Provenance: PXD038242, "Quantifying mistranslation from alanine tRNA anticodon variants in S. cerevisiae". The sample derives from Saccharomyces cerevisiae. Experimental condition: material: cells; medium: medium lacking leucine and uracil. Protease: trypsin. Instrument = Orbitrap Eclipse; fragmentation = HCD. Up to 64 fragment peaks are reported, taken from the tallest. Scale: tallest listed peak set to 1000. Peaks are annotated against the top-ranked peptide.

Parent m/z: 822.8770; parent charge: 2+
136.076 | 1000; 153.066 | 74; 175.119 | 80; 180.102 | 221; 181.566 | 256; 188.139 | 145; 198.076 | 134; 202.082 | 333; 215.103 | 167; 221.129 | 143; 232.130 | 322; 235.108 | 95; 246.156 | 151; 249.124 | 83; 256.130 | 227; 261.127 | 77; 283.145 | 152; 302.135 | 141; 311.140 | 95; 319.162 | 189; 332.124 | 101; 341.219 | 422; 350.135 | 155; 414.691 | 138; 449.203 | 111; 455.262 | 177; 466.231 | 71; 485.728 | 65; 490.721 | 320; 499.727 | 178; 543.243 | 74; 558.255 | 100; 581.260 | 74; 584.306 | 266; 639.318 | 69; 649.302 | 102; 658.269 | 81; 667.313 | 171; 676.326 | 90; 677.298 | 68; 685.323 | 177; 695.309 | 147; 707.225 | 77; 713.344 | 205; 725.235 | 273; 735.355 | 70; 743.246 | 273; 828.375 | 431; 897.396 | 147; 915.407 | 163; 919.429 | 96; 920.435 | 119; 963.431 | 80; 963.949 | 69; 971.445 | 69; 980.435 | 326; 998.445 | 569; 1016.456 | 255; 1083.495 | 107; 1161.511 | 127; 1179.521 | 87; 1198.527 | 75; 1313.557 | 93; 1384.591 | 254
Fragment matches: y(2) = 232.130 | y(3) = 319.162 | y(4) = 466.231 | b(2) = 341.219 | b(3) = 455.262 | b(4) = 584.306 | b(5) = 713.344 | b(6) = 828.375 | b(6)++ = 414.691 | b(7) = 915.407 | b(8) = 1016.456 | b(9) = 1179.521 | y(2)-NH3 = 215.103 | y(3)-NH3 = 302.135 | y(4)-NH3 = 449.203 | b(7)-H2O = 897.396 | b(8)-H2O = 998.445 | b(8)-H2O++ = 499.727 | b(9)-H2O = 1161.511 | b(9)-H2O++ = 581.260 | SN internal = 202.082 | FS internal = 235.108 | YF-CO internal = 283.145 | YF internal = 311.140 | K(ac)NEE internal = 543.243 | immonium Y = 136.076
Best hit: K(ac)K(ac)NEEDSTYFSNV
Confidence in the match: fair, 65%
Alternatives: (ac)-KK(ac)NEEDSTYFSNV, speculative, 15%; (ac)-K(ac)KNEEDSTYFSNV, speculative, 5%
Localization is not certain.
Neutral mass: 1643.739 Da